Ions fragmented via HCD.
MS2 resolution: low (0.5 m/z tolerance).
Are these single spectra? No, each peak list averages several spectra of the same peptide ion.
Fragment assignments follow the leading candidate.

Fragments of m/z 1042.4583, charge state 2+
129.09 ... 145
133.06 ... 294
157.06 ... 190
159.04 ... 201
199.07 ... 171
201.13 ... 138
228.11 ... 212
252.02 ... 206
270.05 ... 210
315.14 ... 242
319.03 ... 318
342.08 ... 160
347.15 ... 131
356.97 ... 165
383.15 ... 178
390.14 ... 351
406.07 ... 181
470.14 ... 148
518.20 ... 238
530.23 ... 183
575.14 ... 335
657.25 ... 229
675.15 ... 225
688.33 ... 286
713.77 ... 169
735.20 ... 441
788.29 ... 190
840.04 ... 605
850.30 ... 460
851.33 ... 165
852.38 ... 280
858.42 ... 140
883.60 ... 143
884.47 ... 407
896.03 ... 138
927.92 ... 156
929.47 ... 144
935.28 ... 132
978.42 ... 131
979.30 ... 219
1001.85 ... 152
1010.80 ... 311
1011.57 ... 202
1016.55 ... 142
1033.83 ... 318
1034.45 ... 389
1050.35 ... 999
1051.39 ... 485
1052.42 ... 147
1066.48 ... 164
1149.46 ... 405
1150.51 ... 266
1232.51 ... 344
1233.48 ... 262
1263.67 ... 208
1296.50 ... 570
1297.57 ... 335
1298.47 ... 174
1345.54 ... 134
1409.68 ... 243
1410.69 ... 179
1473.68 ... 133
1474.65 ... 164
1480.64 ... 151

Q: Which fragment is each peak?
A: {"390.14": "y4", "518.20": "y5", "575.14": "y6", "735.20": "y7", "850.30": "y8", "1050.35": "y10", "1149.46": "y11", "1296.50": "y12", "1409.68": "y13", "1480.64": "y14", "840.04": "y16^2", "883.60": "y17^2", "159.04": "b2", "319.03": "b3", "406.07": "b4", "675.15": "b7", "788.29": "b8", "935.28": "b9", "1034.45": "b10", "129.09": "y1-18", "315.14": "y3-18", "657.25": "b7-18", "1033.83": "precursor-18^2", "851.33": "y8 iso1", "1051.39": "y10 iso1", "1150.51": "y11 iso1", "1297.57": "y12 iso1", "1410.69": "y13 iso1"}

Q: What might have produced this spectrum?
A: SAC(cam)SPTAIM(ox)VSIDC(cam)GQGGEK
Probability correct: 99%
Lower-ranked matches: -

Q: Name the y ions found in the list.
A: y4, y5, y6, y7, y8, y10, y11, y12, y13, y14, y16 and y17.

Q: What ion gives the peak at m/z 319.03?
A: The peak at m/z 319.03 is the ion b3, which here means the first 3 residues (SAC), charge 1+.

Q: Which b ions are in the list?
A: b2, b3, b4, b7, b8, b9 and b10.

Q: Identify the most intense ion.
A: The annotation at m/z 1050.35 is y10, which stands for the last 10 residues (SIDCGQGGEK), charge 1+.